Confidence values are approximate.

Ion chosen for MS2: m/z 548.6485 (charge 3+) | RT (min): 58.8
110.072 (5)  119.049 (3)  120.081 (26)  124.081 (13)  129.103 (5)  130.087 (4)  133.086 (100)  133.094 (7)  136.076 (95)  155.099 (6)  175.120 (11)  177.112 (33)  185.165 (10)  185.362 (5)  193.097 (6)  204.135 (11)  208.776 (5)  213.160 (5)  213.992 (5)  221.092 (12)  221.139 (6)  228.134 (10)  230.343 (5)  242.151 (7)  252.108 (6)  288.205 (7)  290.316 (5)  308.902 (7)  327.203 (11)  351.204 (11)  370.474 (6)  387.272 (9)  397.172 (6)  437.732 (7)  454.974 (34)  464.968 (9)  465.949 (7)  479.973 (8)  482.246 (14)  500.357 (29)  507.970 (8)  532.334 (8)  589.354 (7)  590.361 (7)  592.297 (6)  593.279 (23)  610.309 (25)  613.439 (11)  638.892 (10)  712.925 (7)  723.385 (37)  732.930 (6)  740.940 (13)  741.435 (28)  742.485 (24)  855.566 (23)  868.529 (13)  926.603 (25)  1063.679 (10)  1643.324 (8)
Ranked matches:
* YGFVNHALELLVIR 0.99
Theoretical neutral mass: 1642.9195 Da
Intensity explained: 38%
Backbone bonds with an ion: 13 of 13
Protein match: Guanylate cyclase soluble subunit beta-1 (GUCY1B1, Q02153)
Protein's organism: Homo sapiens
Order taken from the database: none
Ions assigned: y1 175.120, y2 288.205, y3 387.272, y4 500.357, y5 613.439, y6 742.485, y7 855.566, y8 926.603, y9 1063.679, y9(2+) 532.334, y10(2+) 589.354, y11(2+) 638.892, y13(2+) 740.940, b2 221.092, a2 193.097, immonium H 110.072, immonium F 120.081, immonium Y 136.076

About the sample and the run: This sample is of Homo sapiens origin. The protein sample was treated with trypsin for digestion. The fragmentation method was HCD.